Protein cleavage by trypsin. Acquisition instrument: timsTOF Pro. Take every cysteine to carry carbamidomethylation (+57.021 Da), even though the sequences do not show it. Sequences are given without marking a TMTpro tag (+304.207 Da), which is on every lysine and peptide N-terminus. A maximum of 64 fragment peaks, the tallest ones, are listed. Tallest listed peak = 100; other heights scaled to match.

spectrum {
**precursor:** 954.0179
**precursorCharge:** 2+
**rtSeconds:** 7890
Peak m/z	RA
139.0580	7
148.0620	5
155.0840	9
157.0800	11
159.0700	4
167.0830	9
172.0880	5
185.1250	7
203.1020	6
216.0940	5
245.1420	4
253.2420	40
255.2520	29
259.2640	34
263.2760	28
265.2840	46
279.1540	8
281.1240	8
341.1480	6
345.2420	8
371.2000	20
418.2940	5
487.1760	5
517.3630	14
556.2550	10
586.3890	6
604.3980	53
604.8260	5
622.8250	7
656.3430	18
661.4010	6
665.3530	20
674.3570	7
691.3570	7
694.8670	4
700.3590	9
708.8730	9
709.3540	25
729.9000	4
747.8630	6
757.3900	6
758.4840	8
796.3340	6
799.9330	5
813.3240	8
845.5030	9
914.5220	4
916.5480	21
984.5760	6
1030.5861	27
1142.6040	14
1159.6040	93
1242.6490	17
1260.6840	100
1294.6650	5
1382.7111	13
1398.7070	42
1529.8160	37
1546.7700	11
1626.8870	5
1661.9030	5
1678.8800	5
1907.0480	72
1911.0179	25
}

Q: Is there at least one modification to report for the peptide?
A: No reportable modification.

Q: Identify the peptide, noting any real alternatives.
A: LVSPGSANETSSILVE (secure, 99%)

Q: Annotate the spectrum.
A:
148.0620 → y1
418.2940 → b1
517.3630 → b2
586.3890 → b3-H2O
604.3980 → b3
758.4840 → b5
845.5030 → b6
916.5480 → b7
1030.5861 → b8
1142.6040 → b9-NH3
1242.6490 → b10-H2O
1260.6840 → b10
1529.8160 → b13-H2O

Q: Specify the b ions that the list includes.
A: b1, b2, b3, b5, b6, b7, b8 and b10.

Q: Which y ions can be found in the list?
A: y1.

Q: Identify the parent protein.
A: Filamin, beta (Flnb, G3HFM4), residues 2476 to 2491 (shared; other genes: 1).